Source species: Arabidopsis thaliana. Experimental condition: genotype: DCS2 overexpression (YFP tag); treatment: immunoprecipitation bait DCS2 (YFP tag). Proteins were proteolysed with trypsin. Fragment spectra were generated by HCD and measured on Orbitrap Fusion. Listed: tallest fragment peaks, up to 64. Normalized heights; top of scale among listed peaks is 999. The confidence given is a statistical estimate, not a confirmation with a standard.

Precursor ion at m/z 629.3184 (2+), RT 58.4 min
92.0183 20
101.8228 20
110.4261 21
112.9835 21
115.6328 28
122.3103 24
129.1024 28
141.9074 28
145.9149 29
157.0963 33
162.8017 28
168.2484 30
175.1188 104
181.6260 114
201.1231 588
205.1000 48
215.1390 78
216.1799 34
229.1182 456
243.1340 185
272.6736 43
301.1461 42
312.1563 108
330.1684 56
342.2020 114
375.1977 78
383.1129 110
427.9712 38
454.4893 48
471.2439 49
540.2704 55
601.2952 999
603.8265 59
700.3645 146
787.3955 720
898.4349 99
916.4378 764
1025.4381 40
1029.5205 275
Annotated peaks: 175.12 = y1 +R, 375.20 = y3 +AE, 601.30 = y5 +PE, 301.15 = y5++, 700.36 = y6 +V, 787.40 = y7 +S, 916.44 = y8 +E, 1029.52 = y9 +I, 229.12 = b2 +DI, 342.20 = b3 +I, 471.24 = b4 +E, 898.43 = y8-H2O, 540.27 = b5-H2O, 201.12 = a2, 215.14 = int IE-CO, 243.13 = int IE, 312.16 = int IES-H2O, 330.17 = int IES
Putative peptide: DIIESVPEAER - very strong
PTMs: none
Formula: C53H88N14O21
Monoisotopic mass: 1256.6248 Da
Mass error: -2.1 ppm
Backbone bonds with an ion: 7 of 10
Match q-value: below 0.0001
Observed mass: 1256.622 Da
Order not shown by the fragments: D1-I2, P7-E8, A9-E10